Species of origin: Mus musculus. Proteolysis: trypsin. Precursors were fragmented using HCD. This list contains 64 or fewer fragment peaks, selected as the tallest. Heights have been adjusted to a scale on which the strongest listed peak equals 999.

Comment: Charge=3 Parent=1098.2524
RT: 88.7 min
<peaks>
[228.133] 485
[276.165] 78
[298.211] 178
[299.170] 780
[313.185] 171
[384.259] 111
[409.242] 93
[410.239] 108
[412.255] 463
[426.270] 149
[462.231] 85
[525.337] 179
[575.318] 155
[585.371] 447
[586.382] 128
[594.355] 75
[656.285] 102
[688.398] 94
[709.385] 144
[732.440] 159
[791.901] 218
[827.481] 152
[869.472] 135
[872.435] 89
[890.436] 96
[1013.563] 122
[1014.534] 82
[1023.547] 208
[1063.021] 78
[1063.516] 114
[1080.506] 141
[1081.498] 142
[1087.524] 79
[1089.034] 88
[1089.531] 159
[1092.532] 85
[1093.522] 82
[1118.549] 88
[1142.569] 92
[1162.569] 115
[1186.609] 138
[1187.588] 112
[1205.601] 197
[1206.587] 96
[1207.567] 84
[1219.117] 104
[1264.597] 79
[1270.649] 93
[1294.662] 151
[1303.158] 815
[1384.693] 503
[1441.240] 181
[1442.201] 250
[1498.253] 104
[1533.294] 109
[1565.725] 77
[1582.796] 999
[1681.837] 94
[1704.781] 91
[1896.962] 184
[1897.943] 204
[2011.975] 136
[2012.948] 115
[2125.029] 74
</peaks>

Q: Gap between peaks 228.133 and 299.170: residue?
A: The distance between the peaks is 71.037, which fits the residue mass of alanine (A), 71.037.

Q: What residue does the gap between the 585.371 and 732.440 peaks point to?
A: Measured gap 147.069 versus residue mass 147.068: a match to phenylalanine (F).

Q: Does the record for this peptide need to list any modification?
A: No.

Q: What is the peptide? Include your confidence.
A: VQALIYPALQALDTNVPSQQEGSHFPVLTR
Confidence in the match: 0.99
Alternative assignments: -

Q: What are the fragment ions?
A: {"1582.796": "y14", "1303.158": "y24(2+)", "299.170": "b3", "1384.693": "y25(2+)", "228.133": "b2", "412.255": "b4", "585.371": "y5", "791.901": "y14(2+)", "1896.962": "y17", "1441.240": "y26(2+)", "525.337": "b5", "298.211": "ALI internal", "313.185": "QAL internal", "732.440": "y6", "1089.531": "y20-18(2+)", "1294.662": "y24-17(2+)", "426.270": "QALI internal", "2011.975": "y18", "1013.563": "y9", "1162.569": "y21(2+)", "1063.516": "y19(2+) M+1", "384.259": "a4", "1533.294": "y28(2+)", "410.239": "PALQ internal", "1219.117": "y22(2+)", "688.398": "b6", "1681.837": "y15", "1270.649": "y11", "276.165": "y2", "1063.021": "y19(2+)", "594.355": "PALQAL internal", "2125.029": "y19"}